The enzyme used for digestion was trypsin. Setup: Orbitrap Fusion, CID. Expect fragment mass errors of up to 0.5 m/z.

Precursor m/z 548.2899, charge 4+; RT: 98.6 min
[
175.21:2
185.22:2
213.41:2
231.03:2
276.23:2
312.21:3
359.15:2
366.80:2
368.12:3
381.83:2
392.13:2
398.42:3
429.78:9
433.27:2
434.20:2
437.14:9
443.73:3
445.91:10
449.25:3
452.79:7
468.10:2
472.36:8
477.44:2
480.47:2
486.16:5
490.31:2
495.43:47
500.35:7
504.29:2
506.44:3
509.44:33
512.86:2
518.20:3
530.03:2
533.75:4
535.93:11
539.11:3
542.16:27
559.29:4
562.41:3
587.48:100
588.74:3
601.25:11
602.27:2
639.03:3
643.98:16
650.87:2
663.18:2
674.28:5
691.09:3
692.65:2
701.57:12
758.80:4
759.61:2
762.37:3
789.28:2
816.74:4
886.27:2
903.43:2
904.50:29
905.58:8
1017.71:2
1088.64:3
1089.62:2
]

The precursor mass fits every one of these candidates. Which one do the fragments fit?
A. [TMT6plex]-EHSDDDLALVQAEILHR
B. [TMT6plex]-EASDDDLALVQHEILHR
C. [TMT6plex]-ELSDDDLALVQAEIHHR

The answer is C.

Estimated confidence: near certain, 99%
What each peak is: 312.21: y2, 359.15: b1, 381.83: y6^2+, 429.78: y11^3+, 445.91: y7^2+, 449.25: y3, 472.36: b2, 495.43: y8^2+, 509.44: b7^2+, 535.93: b8-H2O^2+, 559.29: b3, 562.41: y4, 587.48: y10^2+, 601.25: b9^2+, 643.98: y11^2+, 650.87: b10^2+, 701.57: y12^2+, 762.37: y6, 789.28: b5, 816.74: y14^2+, 904.50: b6, 905.58: b6 iso1, 1017.71: b7, 1088.64: b8, 1089.62: b8 iso1